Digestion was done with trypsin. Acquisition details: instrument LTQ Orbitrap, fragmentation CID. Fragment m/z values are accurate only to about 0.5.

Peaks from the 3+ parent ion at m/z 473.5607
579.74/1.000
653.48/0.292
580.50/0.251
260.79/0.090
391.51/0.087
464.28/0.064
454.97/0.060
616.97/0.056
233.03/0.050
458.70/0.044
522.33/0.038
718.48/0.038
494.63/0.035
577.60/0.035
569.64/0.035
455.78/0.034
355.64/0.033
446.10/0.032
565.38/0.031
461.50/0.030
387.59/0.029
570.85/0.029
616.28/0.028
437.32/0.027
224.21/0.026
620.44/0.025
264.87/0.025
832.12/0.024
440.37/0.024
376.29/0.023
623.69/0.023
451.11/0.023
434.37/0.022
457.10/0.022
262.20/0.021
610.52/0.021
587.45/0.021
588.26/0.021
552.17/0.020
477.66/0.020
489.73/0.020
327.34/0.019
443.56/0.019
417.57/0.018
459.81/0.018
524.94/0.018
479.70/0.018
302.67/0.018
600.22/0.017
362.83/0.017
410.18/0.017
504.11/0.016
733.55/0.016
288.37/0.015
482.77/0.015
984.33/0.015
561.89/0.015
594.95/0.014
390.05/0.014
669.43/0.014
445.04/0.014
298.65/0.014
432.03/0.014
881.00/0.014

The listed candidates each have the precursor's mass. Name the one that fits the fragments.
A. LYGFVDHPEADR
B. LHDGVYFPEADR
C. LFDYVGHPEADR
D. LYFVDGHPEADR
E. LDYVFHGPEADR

C
Matches among the b and y ions: 7 for A, 6 for B, 12 for C, 7 for D and 7 for E.

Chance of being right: 99%
Interpreted peaks:
m/z 579.74: y10++
m/z 653.48: y11++
m/z 391.51: y7++
m/z 565.38: b10++
m/z 376.29: b3
m/z 587.45: y5